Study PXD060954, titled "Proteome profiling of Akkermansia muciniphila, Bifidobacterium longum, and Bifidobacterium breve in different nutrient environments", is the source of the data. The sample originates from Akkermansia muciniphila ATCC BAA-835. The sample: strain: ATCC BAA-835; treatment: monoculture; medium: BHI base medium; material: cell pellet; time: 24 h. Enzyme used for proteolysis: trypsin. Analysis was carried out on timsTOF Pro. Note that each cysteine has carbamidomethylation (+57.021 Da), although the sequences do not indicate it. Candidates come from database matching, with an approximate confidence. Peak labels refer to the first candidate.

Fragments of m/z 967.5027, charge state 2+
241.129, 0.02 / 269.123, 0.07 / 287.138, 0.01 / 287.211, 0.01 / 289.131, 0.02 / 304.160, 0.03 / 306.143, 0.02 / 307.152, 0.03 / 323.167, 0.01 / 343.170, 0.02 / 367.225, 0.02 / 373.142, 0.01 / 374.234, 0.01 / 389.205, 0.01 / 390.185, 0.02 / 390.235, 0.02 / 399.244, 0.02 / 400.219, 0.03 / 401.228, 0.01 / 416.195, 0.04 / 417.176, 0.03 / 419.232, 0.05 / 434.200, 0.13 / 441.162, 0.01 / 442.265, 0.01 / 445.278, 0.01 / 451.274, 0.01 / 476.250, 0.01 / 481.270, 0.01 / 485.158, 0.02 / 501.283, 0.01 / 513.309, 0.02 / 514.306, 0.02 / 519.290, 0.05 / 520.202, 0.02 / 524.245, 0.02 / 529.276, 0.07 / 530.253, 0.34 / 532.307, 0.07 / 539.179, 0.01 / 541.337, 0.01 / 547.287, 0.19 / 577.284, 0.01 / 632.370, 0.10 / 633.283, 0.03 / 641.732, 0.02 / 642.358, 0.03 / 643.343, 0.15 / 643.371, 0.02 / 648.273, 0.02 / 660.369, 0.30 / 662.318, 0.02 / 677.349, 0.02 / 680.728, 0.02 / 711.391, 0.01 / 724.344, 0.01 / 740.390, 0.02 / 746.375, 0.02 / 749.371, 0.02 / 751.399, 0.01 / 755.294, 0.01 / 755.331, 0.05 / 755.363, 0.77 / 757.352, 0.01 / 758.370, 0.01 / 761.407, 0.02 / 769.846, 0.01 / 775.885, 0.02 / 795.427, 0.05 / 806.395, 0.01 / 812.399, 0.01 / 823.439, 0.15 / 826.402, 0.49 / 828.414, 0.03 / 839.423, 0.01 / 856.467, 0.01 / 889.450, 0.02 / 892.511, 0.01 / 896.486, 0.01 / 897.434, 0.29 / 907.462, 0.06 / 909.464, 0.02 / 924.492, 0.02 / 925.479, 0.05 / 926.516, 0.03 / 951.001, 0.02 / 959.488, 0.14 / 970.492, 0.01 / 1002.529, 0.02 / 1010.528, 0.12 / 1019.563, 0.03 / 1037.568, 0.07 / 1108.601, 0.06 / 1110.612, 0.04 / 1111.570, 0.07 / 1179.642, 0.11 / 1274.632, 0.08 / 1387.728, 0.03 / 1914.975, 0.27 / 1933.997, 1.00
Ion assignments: 304.160 y2; 530.253 y4; 755.363 y6; 826.402 y7; 897.434 y8; 1010.528 y9; 1111.570 y10; 1274.632 y11; 1387.728 y12; 287.138 b3; 434.200 b4; 547.287 b5; 660.369 b6; 823.439 b7; 924.492 b8; 1037.568 b9; 1108.601 b10; 1179.642 b11; 269.123 b3-H2O; 416.195 b4-H2O; 417.176 b4-NH3; 529.276 b5-H2O; 642.358 b6-H2O; 643.343 b6-NH3; 806.395 b7-NH3; 907.462 b8-NH3; 1019.563 b9-H2O; 519.290 a5; 632.370 a6; 896.486 a8; 1933.997 prec; 306.143 int SAF; 390.235 int LIY; 445.278 int AFLI
Match: QSAFLIYTLAAPQPEER
Estimated confidence: 0.99
Modifications: none
Molecular formula: C88H136N22O27
Calculated monoisotopic mass: 1932.9945 Da
Bonds covered: 11 of 16
Organism: Akkermansia muciniphila
Observed mass: 1932.991 Da
Stretches of unproven order: Q1-A3, P12-Q13, P14-E15, E16-R17